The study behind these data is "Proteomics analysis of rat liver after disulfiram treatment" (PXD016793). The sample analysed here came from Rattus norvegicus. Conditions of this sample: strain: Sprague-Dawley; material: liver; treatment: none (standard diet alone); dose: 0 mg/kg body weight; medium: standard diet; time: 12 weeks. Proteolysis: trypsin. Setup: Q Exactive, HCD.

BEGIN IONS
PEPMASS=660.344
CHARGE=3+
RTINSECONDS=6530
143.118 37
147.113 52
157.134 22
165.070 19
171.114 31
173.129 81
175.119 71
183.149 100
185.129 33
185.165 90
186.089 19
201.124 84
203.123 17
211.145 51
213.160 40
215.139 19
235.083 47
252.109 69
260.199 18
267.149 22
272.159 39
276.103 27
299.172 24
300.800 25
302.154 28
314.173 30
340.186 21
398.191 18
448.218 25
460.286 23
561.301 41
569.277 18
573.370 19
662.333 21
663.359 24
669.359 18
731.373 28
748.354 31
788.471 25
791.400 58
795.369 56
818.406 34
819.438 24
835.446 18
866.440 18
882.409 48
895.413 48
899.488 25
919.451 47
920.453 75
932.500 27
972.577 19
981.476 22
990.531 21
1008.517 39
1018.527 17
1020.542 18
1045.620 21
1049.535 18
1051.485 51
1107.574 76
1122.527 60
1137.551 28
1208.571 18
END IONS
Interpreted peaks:
147.11 y1
185.17 a2
213.16 b2
398.19 y6(2+)
569.28 y4
731.37 y6-CH4SO
791.40 y14(2+)
795.37 y6
818.41 y7-CH4SO
882.41 y7
899.49 b9
981.48 y8
1137.55 y10
Assignment: VLGQLTETGVVSPEQFM[+15.9949]K
P(correct): 99%
Lower-ranked matches: n/a
PTMs: oxidation on M17 | Elemental formula: C87H143N21O29S | From protein: Glucosamine 6-phosphate N-acetyltransferase (Gnpnat1, A0A8I6AKF3) | Residues: 56-73 | Taxon: Rattus norvegicus | Stretches of unproven order: V1-L2, G3-Q4, L5-T8, P13-E14, Q15-M17